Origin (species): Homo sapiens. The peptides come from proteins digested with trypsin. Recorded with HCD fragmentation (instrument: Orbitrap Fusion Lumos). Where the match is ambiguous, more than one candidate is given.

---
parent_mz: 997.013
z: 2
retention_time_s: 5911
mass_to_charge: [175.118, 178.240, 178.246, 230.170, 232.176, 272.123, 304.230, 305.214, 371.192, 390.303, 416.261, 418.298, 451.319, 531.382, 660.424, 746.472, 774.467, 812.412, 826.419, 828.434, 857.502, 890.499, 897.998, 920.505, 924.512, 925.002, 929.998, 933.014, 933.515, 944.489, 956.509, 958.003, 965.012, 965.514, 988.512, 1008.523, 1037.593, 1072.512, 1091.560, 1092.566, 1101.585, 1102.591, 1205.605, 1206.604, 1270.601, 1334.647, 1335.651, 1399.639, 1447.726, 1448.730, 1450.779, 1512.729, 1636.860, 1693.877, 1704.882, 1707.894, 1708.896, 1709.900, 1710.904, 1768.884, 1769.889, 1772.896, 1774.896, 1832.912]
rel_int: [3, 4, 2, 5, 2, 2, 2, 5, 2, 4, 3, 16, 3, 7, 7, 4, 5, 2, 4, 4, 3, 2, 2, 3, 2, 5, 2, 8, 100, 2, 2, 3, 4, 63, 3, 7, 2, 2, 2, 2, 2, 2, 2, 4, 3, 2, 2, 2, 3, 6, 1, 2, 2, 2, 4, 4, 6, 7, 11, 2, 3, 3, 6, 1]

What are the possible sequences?
(tmtpro)-LLENM(ox)PM(ox)PWEQIR (firm, 99%)

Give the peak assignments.
m/z 175.12: y1
m/z 305.21: tag ion
m/z 390.30: a1
m/z 416.26: y3
m/z 418.30: b1
m/z 531.38: b2
m/z 660.42: b3
m/z 746.47: a4
m/z 774.47: b4
m/z 828.43: y6
m/z 857.50: b5-CH4SO
m/z 965.01: precursor-CH4SO++
m/z 1008.52: y8-CH4SO
m/z 1072.51: y8
m/z 1101.59: b7-CH4SO
m/z 1102.59: b7-CH4SO 13C
m/z 1448.73: b9

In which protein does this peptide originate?
Pre-mRNA-processing-splicing factor 8 (PRPF8, Q6P2Q9), residues 102 to 114.